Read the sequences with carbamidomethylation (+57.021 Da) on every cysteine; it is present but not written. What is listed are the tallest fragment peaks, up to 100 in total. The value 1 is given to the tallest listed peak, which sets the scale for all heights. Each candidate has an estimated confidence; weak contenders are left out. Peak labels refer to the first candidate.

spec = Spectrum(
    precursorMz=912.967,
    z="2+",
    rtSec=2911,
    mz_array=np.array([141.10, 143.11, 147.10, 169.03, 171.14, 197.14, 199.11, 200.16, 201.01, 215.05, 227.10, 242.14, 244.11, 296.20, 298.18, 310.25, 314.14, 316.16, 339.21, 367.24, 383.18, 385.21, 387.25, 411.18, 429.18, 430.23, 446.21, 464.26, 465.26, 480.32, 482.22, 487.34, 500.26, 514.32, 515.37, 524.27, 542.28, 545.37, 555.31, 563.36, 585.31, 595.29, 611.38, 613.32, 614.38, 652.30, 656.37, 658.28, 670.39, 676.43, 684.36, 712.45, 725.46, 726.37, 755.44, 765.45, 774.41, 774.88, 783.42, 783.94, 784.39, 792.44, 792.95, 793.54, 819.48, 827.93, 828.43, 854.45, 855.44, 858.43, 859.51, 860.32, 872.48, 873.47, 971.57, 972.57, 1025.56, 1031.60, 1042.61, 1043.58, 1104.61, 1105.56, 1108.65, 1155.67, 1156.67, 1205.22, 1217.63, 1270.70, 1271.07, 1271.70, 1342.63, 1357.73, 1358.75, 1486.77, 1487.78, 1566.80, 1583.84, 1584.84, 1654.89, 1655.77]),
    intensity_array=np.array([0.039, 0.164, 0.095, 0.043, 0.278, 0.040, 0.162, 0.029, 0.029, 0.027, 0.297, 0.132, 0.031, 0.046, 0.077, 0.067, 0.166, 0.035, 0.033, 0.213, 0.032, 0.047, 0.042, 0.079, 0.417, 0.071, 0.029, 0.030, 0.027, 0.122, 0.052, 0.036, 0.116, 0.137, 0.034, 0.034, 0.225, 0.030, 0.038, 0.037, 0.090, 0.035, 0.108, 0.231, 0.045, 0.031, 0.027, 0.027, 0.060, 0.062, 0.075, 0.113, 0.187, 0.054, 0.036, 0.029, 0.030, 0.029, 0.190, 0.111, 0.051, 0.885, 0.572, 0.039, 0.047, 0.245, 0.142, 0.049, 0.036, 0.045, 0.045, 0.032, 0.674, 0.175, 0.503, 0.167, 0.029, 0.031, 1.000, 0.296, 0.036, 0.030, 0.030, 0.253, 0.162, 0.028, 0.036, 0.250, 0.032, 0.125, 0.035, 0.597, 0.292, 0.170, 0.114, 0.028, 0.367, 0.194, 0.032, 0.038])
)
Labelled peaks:
a_2: 143.11
y_1: 147.10
b_2: 171.14
b_3: 242.14
y_2: 310.25
b_4: 339.21
y_3: 367.24
y_4: 480.32
b_6: 555.31
y_5: 611.38
b_7-H2O: 652.30
b_7: 670.39
y_6: 725.46
y_6+i: 726.37
a_8: 755.44
b_8-H2O: 765.45
b_8: 783.42
y_14^2: 792.44
y_15^2: 827.93
y_7: 872.48
y_7+i: 873.47
y_8: 971.57
y_8+i: 972.57
y_9-NH3: 1025.56
y_9: 1042.61
y_9+i: 1043.58
y_10: 1155.67
y_10+i: 1156.67
y_11: 1270.70
y_12: 1357.73
y_12+i: 1358.75
y_13: 1486.77
y_13+i: 1487.78
y_14-NH3: 1566.80
y_14: 1583.84
y_14+i: 1584.84
y_15: 1654.89
y_15+i: 1655.77
Proposed sequence: GIAPESDIAVFNMLGYK - near certain, 99%
Chemical formula: C83H129N19O25S
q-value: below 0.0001
Protein: Phosphoglycerate mutase (Nmar_0537, A9A220)
Protein positions: 56-72
Organism: Nitrosopumilus maritimus
Observed mass: 1823.919 Da
Order taken from the database: G1-I2

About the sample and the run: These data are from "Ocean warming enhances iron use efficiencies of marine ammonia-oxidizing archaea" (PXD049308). The sample derives from Nitrosopumilus maritimus SCM1. Sample conditions: strain: SCM1; material: whole cells; medium: trace metal clean medium with 1 mM ammonia. Protease for the digest: trypsin. Which instrument? Orbitrap Fusion. MS2 resolution: low (0.5 m/z tolerance).